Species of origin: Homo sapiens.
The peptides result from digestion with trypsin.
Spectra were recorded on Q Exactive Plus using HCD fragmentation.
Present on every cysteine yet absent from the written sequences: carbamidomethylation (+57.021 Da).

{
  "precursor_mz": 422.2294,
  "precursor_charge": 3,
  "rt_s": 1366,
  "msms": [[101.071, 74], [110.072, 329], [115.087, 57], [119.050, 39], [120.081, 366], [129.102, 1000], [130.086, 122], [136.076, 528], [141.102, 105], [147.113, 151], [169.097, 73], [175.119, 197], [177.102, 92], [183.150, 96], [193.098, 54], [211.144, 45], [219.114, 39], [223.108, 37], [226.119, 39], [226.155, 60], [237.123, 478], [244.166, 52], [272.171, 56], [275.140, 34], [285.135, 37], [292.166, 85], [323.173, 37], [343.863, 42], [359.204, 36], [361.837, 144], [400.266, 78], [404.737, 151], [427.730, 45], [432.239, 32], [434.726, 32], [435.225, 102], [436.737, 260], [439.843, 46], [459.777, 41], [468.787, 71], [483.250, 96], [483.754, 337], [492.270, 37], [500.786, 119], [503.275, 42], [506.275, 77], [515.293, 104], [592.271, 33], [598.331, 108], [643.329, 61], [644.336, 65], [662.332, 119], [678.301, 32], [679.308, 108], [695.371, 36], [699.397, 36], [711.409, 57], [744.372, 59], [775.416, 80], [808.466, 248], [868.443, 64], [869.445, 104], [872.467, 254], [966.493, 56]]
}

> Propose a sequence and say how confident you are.
#1 TYKPLM[Oxidation]DRPK | very high

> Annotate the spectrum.
mz,ion
147.113,y1
244.166,y2
400.266,y3
515.293,y4
662.332,y5
775.416,y6
872.467,y7
436.737,y7++
500.786,y8++
129.102,y1-H2O
130.086,y1-NH3
598.331,y5-CH4SO
808.466,y7-CH4SO
404.737,y7-CH4SO++
427.730,y7-H2O++
468.787,y8-CH4SO++
492.270,y8-NH3++
237.123,a2
136.076,imm(Y)
Looks chimeric with: KPAPPQHFSPR (3+, m/z 421.23): y1 175.119, b2 226.155, y2 272.171, y3 359.204, y4 506.275, y5 643.329, y7 868.443